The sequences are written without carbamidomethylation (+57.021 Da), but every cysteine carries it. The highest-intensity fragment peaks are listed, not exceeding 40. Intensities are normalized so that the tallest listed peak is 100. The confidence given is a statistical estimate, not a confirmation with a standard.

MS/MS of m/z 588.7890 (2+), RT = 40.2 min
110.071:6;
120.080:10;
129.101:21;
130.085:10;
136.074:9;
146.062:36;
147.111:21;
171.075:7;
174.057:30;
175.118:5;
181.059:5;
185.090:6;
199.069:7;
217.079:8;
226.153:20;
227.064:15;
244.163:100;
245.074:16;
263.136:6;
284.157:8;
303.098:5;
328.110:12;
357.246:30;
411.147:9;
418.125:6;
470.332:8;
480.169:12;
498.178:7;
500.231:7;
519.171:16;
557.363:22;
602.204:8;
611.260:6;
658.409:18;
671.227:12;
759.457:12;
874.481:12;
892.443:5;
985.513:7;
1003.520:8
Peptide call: [Acetyl]-MEDTTSILPK - high
Chemical formula: C50H85N11O19S
Precursor mass error: -9.3 ppm
Annotated peaks:
129.101  y_1-H2O
130.085  y_1-NH3
146.062  a_1
147.111  y_1
174.057  b_1
199.069  int(DT-H2O)
217.079  int(DT)
226.153  y_2-H2O
227.064  int(ED-H2O)
244.163  y_2
245.074  int(ED)
303.098  b_2
357.246  y_3
418.125  b_3
470.332  y_4
519.171  b_4
557.363  y_5
602.204  b_5-H2O
658.409  y_6
759.457  y_7
874.481  y_8
985.513  y_9-H2O
1003.520  y_9

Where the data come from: organism=Homo sapiens. The experiment used HCD for fragmentation.